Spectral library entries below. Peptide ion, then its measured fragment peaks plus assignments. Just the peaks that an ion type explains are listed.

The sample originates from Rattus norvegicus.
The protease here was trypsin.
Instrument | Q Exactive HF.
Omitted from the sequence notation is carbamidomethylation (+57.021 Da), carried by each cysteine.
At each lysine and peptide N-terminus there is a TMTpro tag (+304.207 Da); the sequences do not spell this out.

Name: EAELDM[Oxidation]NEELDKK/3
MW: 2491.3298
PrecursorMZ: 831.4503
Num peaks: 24
305.214 29 intact tag
434.257 50 b1
451.320 44 y1
505.294 23 b2
634.337 61 b3
834.452 16 a5
862.447 100 b5
883.622 96 y2
998.649 41 y3
1111.733 38 y4
1188.568 13 b8-CH4SO
1240.776 31 y5
1252.567 13 b8
1317.611 15 b9-CH4SO
1369.819 18 y6
1483.865 22 y7
1545.725 42 b11-CH4SO
1566.898 53 y8-CH4SO
1609.722 19 b11
1630.893 21 y8
1681.923 17 y9-CH4SO
1795.009 16 y10-CH4SO
1978.027 20 b12-CH4SO
2042.030 13 b12
ID confidence: very strong